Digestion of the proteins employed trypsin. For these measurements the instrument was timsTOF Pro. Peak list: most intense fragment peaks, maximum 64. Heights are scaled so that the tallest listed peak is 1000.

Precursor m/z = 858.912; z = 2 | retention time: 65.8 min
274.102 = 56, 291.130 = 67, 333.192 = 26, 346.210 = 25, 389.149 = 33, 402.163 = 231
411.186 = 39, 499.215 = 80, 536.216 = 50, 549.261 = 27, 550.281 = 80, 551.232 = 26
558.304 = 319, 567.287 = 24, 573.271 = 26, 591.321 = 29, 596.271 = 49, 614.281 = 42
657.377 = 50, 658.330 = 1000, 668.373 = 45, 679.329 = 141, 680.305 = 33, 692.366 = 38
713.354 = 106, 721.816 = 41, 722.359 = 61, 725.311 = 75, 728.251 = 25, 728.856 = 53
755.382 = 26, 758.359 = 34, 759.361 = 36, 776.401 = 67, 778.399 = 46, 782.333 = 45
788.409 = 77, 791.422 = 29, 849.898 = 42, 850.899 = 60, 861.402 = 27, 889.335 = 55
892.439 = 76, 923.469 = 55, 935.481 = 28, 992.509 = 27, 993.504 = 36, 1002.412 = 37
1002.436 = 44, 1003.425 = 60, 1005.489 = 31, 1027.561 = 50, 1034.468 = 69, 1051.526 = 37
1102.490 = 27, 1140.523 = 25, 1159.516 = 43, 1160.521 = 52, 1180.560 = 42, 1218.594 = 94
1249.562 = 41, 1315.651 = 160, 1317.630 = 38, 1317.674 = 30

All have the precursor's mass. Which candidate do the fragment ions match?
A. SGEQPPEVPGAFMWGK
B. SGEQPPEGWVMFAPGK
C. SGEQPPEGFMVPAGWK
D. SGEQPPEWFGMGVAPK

C.

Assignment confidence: confident, 99%
Fragment assignments: 274.102 -> b3 | 333.192 -> y2 | 402.163 -> b4 | 499.215 -> b5 | 558.304 -> y5 | 596.271 -> b6 | 657.377 -> y6 | 658.330 -> y12^2 | 713.354 -> y13-H2O^2 | 722.359 -> y13^2 | 725.311 -> b7 | 782.333 -> b8 | 788.409 -> y7 | 849.898 -> precursor-H2O^2 | 935.481 -> y8 | 992.509 -> y9 | 1159.516 -> b11 | 1160.521 -> b11 isotope | 1218.594 -> y11 | 1315.651 -> y12